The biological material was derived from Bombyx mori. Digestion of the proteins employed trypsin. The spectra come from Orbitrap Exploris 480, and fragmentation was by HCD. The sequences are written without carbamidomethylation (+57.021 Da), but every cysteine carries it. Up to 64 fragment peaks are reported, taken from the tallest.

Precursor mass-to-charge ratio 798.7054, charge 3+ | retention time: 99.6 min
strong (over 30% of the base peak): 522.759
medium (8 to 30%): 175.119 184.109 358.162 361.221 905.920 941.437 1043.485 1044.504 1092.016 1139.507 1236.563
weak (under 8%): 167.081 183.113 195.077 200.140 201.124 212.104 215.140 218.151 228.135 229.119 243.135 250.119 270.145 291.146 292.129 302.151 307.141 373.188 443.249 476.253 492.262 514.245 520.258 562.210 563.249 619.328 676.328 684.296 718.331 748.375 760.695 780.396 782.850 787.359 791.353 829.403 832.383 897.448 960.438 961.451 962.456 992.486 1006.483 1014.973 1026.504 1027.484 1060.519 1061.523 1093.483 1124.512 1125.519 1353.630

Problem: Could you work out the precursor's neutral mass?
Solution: 2393.094 Da. Working: subtract the proton mass 1.00728 from the m/z, then multiply by 3.

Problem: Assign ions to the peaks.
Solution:
- 175.119: y1
- 184.109: a2
- 195.077: b2-NH3
- 201.124: internal VE-CO
- 212.104: b2
- 229.119: internal VE
- 291.146: b3-H2O
- 292.129: b3-NH3
- 302.151: internal PGF
- 361.221: y3
- 373.188: internal PGFA
- 476.253: y4
- 514.245: y9-NH3^2
- 520.258: internal PGFAF
- 522.759: y9^2
- 619.328: internal PGFAFV
- 676.328: y6
- 684.296: internal PRDAED
- 718.331: y12^2
- 760.695: y20^3
- 782.850: y13^2
- 791.353: y7
- 832.383: y14^2
- 905.920: y15^2
- 941.437: y16^2
- 1014.973: y17^2
- 1026.504: y9-H2O
- 1027.484: y9-NH3
- 1043.485: y18^2
- 1044.504: y9
- 1092.016: y19^2

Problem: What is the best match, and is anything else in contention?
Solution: {"NPPGFAFVEFEDPRDAEDSVR": "99%"}